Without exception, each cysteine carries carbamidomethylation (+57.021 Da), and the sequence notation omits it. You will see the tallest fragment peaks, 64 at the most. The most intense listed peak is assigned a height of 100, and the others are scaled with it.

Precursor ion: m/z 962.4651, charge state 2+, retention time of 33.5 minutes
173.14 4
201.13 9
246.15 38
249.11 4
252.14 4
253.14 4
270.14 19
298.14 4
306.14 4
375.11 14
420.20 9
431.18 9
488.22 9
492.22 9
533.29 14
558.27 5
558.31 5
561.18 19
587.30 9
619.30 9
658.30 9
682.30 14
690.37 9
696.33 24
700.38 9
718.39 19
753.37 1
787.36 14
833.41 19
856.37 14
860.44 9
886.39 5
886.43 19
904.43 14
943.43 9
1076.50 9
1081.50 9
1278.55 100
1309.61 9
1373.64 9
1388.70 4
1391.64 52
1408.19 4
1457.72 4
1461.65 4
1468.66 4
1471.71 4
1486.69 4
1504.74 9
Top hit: VGTM[Oxidation]SILDAGDSDILSSIN [secure]
PTMs: oxidation on M4
Molecular formula: C79H134N20O33S
Bonds covered: 9 of 18
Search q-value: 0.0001
Residues the ladder does not order: V1-S5, G10-D11, S12-D13, I18-N19
Identified fragments:
173.14 4 ?
201.13 9 internal SI
246.15 38 y2
249.11 4 ?
252.14 4 ?
253.14 4 ?
270.14 19 ?
298.14 4 ?
306.14 4 ?
375.11 14 ?
420.20 9 ?
431.18 9 internal DSDI
488.22 9 ?
492.22 9 b5
533.29 14 y5
558.27 5 ?
558.31 5 ?
561.18 19 ?
587.30 9 ?
619.30 9 ?
658.30 9 ?
682.30 14 ?
690.37 9 ?
696.33 24 ?
700.38 9 b7-H2O
718.39 19 b7
753.37 1 ?
787.36 14 ?
833.41 19 b8
856.37 14 ?
860.44 9 ?
886.39 5 ?
886.43 19 b9-H2O
904.43 14 b9
943.43 9 ?
1076.50 9 b11
1081.50 9 ?
1278.55 100 b13
1309.61 9 ?
1373.64 9 b14-H2O
1388.70 4 ?
1391.64 52 b14
1408.19 4 ?
1457.72 4 ?
1461.65 4 ?
1468.66 4 ?
1471.71 4 ?
1486.69 4 b15-H2O
1504.74 9 b15

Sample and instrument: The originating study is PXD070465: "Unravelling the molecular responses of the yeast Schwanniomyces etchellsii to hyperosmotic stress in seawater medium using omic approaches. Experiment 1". Conditions of this sample: organism: Schwanniomyces etchellsii; strain: CECT 11406; material: yeast cells. Digestion: trypsin. Data acquired on TripleTOF 6600+.